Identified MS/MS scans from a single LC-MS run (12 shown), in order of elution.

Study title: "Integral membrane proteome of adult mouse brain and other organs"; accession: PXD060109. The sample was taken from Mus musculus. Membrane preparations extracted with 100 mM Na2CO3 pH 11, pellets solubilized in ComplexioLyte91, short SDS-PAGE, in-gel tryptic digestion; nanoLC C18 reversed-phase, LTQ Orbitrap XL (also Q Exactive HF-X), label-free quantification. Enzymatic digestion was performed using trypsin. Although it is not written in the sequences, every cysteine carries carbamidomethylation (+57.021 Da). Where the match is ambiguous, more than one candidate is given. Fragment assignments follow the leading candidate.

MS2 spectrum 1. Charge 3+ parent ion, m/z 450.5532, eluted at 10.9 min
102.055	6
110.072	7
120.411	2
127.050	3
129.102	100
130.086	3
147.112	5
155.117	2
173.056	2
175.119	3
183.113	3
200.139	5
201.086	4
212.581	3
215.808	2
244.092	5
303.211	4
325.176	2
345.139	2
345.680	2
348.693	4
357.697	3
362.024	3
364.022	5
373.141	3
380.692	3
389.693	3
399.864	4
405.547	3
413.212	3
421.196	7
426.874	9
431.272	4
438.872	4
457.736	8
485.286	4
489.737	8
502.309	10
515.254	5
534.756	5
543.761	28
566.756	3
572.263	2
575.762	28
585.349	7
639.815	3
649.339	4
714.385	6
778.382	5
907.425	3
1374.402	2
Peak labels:
102.055	immonium E
129.102	y1-H2O
130.086	y1-NH3
147.112	y1
183.113	b2-NH3
200.139	b2
244.092	int GDA
303.211	y2
325.176	y5^2+
357.697	y6-CH4SO^2+
380.692	y6-H2O^2+
389.693	y6^2+
426.874	y11^3+
431.272	y3
457.736	y8-CH4SO^2+
485.286	y4-NH3
489.737	y8^2+
502.309	y4
543.761	y10-CH4SO^2+
566.756	y10-H2O^2+
572.263	b6
575.762	y10^2+
585.349	y5-CH4SO
639.815	y11^2+
649.339	y5
714.385	y6-CH4SO
778.382	y6
907.425	y7
Best hit: AKGDAEEM[+15.9949]AQRK 99%
Theoretical neutral mass: 1348.6405 Da; Precursor mass error: -2.0 ppm; Precursor neutral mass: 1348.638 Da; Stretches of unproven order: G3-D4

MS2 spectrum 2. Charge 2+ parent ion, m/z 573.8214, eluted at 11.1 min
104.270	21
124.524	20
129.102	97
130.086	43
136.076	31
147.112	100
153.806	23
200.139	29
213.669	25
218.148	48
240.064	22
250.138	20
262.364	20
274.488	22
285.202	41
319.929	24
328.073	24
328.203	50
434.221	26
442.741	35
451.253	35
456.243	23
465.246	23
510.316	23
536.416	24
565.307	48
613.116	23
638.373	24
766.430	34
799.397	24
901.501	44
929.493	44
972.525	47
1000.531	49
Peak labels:
129.102	y1-H2O
130.086	y1-NH3
136.076	immonium Y
147.112	y1
200.139	y2-H2O
218.148	y2
285.202	b2
456.243	b7-H2O^2+
465.246	b7^2+
510.316	b4
565.307	prec-NH3^2+
638.373	b5
766.430	b6
901.501	a7
929.493	b7
1000.531	b8
Best hit: RKPQQQYAK 99%
Theoretical neutral mass: 1145.6305 Da; Precursor mass error: -2.0 ppm; Precursor neutral mass: 1145.628 Da; Stretches of unproven order: R1-K2, P3-Q4

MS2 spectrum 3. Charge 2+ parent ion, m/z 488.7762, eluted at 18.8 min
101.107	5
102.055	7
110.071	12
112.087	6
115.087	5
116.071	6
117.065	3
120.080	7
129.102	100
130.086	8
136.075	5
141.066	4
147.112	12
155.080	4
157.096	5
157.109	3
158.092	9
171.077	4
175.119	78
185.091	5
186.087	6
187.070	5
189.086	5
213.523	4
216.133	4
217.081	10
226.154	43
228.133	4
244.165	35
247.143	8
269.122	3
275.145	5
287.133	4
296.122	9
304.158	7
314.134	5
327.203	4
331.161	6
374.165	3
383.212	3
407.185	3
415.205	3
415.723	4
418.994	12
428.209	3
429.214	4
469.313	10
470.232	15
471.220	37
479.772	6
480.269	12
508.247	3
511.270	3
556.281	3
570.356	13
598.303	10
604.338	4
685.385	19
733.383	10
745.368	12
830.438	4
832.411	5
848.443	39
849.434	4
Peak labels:
101.107	a1
129.102	y1-H2O
130.086	y1-NH3
136.075	immonium Y
147.112	y1
226.154	y2-H2O
244.165	y2
296.122	int DTP-H2O
314.134	int DTP
327.203	int TPK
407.185	b3
415.723	b7^2+
469.313	y4
479.772	prec-H2O^2+
480.269	prec-NH3^2+
508.247	b4
570.356	y5
685.385	y6
733.383	b6
830.438	b7
848.443	y7
Best hit: KYDTPKPK 99%
Theoretical neutral mass: 975.5389 Da; Precursor mass error: -1.1 ppm; Precursor neutral mass: 975.538 Da; Stretches of unproven order: P5-K6

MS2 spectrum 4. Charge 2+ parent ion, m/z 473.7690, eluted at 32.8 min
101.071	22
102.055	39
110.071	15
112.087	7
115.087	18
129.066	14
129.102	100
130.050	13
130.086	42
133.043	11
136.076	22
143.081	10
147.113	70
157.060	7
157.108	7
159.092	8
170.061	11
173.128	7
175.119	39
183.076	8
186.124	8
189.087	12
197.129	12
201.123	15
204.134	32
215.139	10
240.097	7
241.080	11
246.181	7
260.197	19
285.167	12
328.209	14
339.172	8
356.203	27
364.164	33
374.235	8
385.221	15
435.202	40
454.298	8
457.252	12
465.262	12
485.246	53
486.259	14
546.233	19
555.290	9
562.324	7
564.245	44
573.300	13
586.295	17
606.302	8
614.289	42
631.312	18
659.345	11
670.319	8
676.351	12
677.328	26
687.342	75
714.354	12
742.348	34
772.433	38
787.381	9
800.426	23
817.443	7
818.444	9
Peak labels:
112.087	immonium R-NH3
129.102	y1-H2O
130.086	y1-NH3
147.113	y1
260.197	y2
339.172	y6^2+
374.235	y3
385.221	b3
465.262	prec-NH3^2+
486.259	b4
555.290	b5-H2O
562.324	y5
573.300	b5
659.345	y6-H2O
670.319	b6-NH3
687.342	b6
772.433	y7-H2O
800.426	b7
Best hit: RLDTSNLK 99%
Theoretical neutral mass: 945.5243 Da; Precursor mass error: -0.9 ppm; Precursor neutral mass: 945.523 Da; Stretches of unproven order: R1-L2
Probably co-isolated: RQAEEQLEACGK (3+), giving y2 204.134, b2 285.167, b3 356.203, y3 364.164, y4 435.202, b4 485.246, y5 564.245, b5 614.289, y6 677.328, b6 742.348

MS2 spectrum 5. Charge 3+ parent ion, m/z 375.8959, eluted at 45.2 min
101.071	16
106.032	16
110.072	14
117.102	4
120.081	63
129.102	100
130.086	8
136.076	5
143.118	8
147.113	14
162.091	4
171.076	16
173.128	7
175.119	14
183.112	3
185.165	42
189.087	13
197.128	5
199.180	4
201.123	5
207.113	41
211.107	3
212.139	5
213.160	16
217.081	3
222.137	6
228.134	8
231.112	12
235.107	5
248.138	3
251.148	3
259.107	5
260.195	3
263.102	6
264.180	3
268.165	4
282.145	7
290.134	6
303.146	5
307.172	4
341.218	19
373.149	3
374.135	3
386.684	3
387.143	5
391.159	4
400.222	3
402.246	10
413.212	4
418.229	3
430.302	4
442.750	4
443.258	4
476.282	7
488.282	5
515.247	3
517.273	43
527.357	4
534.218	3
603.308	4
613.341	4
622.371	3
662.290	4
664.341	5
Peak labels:
110.072	immonium H
175.119	y1
307.172	y5^2+
442.750	y8^2+
476.282	y4
613.341	y5
Best hit: KISLAHSLTR 90%
Theoretical neutral mass: 1124.6666 Da; Precursor mass error: -0.6 ppm; Precursor neutral mass: 1124.666 Da; Stretches of unproven order: K1-I2, S3-A5, S7-T9

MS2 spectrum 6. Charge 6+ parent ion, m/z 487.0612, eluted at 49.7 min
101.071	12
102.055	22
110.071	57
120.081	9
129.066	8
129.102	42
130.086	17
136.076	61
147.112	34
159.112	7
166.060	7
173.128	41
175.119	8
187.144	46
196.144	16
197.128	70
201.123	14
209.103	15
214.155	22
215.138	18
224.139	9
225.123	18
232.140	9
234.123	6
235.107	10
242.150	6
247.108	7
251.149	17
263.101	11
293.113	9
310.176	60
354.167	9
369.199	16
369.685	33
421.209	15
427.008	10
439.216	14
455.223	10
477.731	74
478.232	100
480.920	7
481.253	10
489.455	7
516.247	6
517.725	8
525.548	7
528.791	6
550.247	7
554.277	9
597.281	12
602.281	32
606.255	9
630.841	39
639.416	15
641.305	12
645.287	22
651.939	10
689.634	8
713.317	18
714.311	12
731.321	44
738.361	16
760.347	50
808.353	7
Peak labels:
101.071	immonium Q
110.071	immonium H
120.081	immonium F
136.076	immonium Y
175.119	y1
232.140	y2
251.149	b2
369.199	y3
369.685	y7^2+
554.277	y5
641.305	y6
689.634	b17^3+
738.361	y7
Best hit: LHKDDRDANFHCAAHYDLPSGQHGR 90%
Theoretical neutral mass: 2916.3223 Da; Precursor mass error: +0.4 ppm; Precursor neutral mass: 2916.324 Da; Stretches of unproven order: L1-H2, K3-D17, G21-Q22

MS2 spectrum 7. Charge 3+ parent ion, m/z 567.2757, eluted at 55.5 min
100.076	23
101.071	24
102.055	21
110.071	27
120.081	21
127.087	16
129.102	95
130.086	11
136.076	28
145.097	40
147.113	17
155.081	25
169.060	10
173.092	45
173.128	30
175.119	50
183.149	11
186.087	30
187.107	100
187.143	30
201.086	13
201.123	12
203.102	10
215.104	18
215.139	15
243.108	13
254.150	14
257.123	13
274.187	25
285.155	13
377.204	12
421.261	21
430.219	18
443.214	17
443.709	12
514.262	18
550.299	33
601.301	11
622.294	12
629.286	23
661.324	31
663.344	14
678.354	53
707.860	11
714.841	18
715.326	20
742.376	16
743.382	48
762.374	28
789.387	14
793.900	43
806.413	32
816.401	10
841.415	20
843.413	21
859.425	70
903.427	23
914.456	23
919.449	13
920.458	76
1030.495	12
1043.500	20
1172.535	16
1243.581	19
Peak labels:
101.071	immonium Q
102.055	immonium E
110.071	immonium H
129.102	y1-H2O
130.086	y1-NH3
145.097	a2
147.113	y1
155.081	b2-H2O
173.092	b2
254.150	b3-H2O
257.123	int GQA
285.155	int VGQ
377.204	y3
514.262	y4
622.294	y11^2+
629.286	y5
714.841	y13^2+
742.376	y6
843.413	y7
914.456	y8
1043.500	y9
1172.535	y10
1243.581	y11
Best hit: ATVGQAEEATIDHTEK 99%
Theoretical neutral mass: 1698.8061 Da; Precursor mass error: -0.5 ppm; Precursor neutral mass: 1698.805 Da; Stretches of unproven order: A1-T2, G4-Q5, T14-E15
Probably co-isolated: DVNQQEFVR (2+), giving y1 175.119, b2 215.104, y2 274.187, y4 550.299, y5 678.354, y6 806.413, y7 920.458

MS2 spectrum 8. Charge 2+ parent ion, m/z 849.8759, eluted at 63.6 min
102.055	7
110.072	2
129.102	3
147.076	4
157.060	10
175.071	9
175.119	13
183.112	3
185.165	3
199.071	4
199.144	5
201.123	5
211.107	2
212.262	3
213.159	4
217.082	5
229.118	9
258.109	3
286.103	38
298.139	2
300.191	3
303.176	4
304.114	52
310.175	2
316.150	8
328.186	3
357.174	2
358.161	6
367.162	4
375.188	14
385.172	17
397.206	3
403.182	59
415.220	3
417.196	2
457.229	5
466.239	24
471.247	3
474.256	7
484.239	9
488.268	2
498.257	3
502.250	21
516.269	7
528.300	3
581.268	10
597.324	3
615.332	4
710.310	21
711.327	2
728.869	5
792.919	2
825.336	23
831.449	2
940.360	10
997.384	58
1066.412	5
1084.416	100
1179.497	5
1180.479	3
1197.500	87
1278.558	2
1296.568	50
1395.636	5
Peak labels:
102.055	immonium E
147.076	a2
157.060	b2-H2O
175.071	b2
175.119	y1
183.112	int LS-H2O
185.165	int VL-CO
199.071	int SE-H2O
199.144	int VV
201.123	int LS
211.107	int EV-H2O
213.159	int VL
217.082	int SE
229.118	int EV
286.103	b3-H2O
298.139	int SEV-H2O
300.191	int VLS
303.176	y2
304.114	b3
310.175	int EVV-H2O
316.150	int SEV
328.186	int EVV
375.188	a4
385.172	b4-H2O
403.182	b4
415.220	int SEVV
466.239	y3
474.256	a5
484.239	b5-H2O
502.250	b5
581.268	y4
597.324	b6-H2O
615.332	b6
710.310	y5
825.336	y6
940.360	y7
997.384	y8
1066.412	y9-H2O
1084.416	y9
1179.497	y10-H2O
1180.479	y10-NH3
1197.500	y10
1278.558	y11-H2O
1296.568	y11
1395.636	y12
Best hit: SSEVVLSGDDEDYQR 99%
Theoretical neutral mass: 1697.7380 Da; Precursor mass error: -0.5 ppm; Precursor neutral mass: 1697.737 Da; Stretches of unproven order: none

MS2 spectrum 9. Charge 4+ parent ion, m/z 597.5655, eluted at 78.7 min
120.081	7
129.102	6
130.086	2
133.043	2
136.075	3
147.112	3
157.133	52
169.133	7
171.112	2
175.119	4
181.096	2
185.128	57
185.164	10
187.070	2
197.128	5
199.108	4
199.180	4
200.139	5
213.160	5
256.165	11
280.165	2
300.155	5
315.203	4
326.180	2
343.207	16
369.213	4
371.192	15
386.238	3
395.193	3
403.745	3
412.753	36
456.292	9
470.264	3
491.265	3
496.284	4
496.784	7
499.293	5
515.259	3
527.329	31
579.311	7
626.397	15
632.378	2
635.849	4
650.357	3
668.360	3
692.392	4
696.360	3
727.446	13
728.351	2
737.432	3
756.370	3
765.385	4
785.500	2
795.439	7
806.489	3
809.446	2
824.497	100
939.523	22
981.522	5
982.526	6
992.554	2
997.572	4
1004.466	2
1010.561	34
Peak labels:
120.081	immonium F
129.102	y1-H2O
130.086	y1-NH3
133.043	immonium C(cam)
147.112	y1
200.139	a2
499.293	y9^2+
579.311	y10^2+
635.849	y11^2+
692.392	y12^2+
728.351	b6
785.500	y7
997.572	y9
1004.466	b8
Best hit: NLKQEDFELLCPDGTRKPVK 90%
Theoretical neutral mass: 2386.2315 Da; Precursor mass error: +0.6 ppm; Precursor neutral mass: 2386.233 Da; Stretches of unproven order: N1-D6, F7-E8, P12-D13, G14-V19
Probably co-isolated: ALADPTVALPAR (2+), giving y1 175.119, b2 185.128, b3 256.165, y3 343.207, b4 371.192, y4 456.292, y5 527.329, y6 626.397, b7 668.360, y7 727.446, y8 824.497, y9 939.523, y10 1010.561

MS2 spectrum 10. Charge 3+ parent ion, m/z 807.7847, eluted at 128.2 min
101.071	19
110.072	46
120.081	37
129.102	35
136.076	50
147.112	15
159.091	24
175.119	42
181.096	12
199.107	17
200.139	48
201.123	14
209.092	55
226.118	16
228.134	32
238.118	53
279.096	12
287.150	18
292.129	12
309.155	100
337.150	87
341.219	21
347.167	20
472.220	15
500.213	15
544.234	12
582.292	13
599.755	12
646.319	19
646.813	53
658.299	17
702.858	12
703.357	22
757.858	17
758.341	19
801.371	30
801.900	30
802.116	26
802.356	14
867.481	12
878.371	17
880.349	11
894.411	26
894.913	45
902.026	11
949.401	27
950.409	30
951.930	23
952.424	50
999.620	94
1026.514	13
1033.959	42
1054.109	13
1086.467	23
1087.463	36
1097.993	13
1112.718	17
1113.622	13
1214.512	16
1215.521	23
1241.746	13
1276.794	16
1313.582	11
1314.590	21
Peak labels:
101.071	a1
110.072	immonium H
159.091	immonium W
175.119	y1
287.150	a2
582.292	b9-NH3^2+
646.319	b10-H2O^2+
646.813	b10-NH3^2+
702.858	b11-H2O^2+
703.357	b11-NH3^2+
802.116	prec-NH3^3+
999.620	y9
1026.514	b8-NH3
1054.109	y18^2+
1241.746	y11
Best hit: QWLDLHLHHEIPTSLLILSR 90%
Theoretical neutral mass: 2420.3328 Da; Precursor mass error: -0.2 ppm; Precursor neutral mass: 2420.332 Da; Stretches of unproven order: Q1-W2, L3-H9, E10-I11, P12-S19
Probably co-isolated: EPGAYDWSSIVQHACELEGDR (3+), giving y3 347.167, y7 878.371, y8 949.401, y9 1086.467, y11 1313.582

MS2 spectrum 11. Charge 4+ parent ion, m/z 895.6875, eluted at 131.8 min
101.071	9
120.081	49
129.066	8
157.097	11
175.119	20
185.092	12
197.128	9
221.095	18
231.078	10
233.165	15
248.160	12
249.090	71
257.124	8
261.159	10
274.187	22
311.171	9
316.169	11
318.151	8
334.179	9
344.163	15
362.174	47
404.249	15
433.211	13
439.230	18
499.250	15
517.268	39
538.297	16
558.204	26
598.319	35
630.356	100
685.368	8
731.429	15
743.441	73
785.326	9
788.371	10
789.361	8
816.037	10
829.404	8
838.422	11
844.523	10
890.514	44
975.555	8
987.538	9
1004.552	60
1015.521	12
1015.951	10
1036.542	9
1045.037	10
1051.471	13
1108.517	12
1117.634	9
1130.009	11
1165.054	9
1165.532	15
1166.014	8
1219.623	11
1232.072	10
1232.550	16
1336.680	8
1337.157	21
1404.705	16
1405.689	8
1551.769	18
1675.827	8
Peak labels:
101.071	int AG-CO
120.081	immonium F
129.066	int AG
175.119	y1
185.092	b2-CH4SO
221.095	a2
231.078	b2-H2O
233.165	int FI-CO
249.090	b2
261.159	int FI
274.187	y2
334.179	a3
344.163	b3-H2O
362.174	b3
433.211	b4
517.268	y4
558.204	int PSEED
630.356	y5
743.441	y6
829.404	y14-NH3^2+
890.514	y7
1004.552	y8
1117.634	y9
1165.532	b22-H2O^2+
1336.680	y23^2+
Best hit: M[+15.9949]TIAGTTDTPTDVTHHPIPSEEDINFILNEVR 90%
Theoretical neutral mass: 3578.7199 Da; Precursor mass error: +0.3 ppm; Precursor neutral mass: 3578.721 Da; Stretches of unproven order: M1-T2, G5-T9, P10-D23, N29-E30

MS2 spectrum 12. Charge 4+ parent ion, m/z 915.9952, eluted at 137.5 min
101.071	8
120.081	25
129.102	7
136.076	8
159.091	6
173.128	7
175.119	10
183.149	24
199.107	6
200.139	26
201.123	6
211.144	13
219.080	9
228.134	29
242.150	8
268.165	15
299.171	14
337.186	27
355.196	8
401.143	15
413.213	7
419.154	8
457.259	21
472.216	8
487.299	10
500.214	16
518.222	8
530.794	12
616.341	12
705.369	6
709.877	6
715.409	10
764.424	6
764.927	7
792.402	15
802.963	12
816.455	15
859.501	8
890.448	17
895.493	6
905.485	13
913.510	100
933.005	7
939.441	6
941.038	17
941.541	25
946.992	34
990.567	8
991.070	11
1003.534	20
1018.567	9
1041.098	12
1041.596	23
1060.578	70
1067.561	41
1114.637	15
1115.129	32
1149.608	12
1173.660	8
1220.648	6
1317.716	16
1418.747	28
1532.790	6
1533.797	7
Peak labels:
101.071	immonium Q
120.081	immonium F
173.128	int SI-CO
175.119	y1
183.149	int PL-CO
199.107	int PT
201.123	int SI
211.144	int PL
219.080	b2
242.150	int IQ
268.165	int PLG
337.186	int EKP-H2O
355.196	int EKP
457.259	y8^2+
487.299	y4
530.794	y9^2+
616.341	y5
715.409	y6
764.424	y14^2+
764.927	y14^2+ iso1
816.455	y7
890.448	b16^2+
895.493	y8-H2O
913.510	y8
939.441	b8
941.541	y17^2+
946.992	b17^2+
1003.534	b18^2+
1060.578	y9
1067.561	b19^2+
1173.660	y10
1317.716	y12
Best hit: AM[+15.9949]FPPHLEKPTLACIGLIQPLGSIFPTVELQAR 90%
Theoretical neutral mass: 3659.9572 Da; Precursor mass error: -1.5 ppm; Precursor neutral mass: 3659.952 Da; Stretches of unproven order: A1-M2, F3-E8, K9-G16, P20-L21, G22-S23, L30-A32